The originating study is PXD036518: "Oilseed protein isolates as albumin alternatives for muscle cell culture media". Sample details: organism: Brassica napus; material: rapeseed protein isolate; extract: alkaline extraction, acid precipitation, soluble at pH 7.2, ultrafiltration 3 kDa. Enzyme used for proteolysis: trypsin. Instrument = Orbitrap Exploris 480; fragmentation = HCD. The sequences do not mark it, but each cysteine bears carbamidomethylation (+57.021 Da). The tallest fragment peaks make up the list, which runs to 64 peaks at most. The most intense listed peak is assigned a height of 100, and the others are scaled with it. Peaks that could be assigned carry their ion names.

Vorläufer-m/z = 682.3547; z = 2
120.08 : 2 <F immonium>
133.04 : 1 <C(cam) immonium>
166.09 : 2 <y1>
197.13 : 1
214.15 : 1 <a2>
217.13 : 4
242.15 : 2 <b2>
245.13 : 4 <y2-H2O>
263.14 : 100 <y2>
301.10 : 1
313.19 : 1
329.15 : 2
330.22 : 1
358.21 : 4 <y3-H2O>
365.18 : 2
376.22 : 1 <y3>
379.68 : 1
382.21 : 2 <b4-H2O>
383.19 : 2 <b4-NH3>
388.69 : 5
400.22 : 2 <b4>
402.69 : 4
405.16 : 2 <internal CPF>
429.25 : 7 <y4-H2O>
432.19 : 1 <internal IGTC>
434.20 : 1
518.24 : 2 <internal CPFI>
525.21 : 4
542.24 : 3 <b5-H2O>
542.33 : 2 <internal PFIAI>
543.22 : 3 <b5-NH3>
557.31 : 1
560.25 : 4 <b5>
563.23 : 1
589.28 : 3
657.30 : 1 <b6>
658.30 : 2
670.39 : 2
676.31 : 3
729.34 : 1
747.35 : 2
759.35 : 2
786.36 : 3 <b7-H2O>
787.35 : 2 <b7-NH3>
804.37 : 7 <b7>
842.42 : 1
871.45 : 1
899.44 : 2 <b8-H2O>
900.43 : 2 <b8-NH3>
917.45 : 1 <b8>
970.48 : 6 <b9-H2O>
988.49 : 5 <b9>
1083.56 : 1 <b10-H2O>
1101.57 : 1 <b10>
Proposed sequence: QIGTCPFIAIPF, secure, 99%
Molecular formula: C65H98N14O16S
Monoisotopic mass: 1362.7006 Da
Share of listed intensity explained: 80%
Cleavages seen: 9 of 11
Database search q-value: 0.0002
Residues whose order the peaks leave open: Q1-I2, G3-T4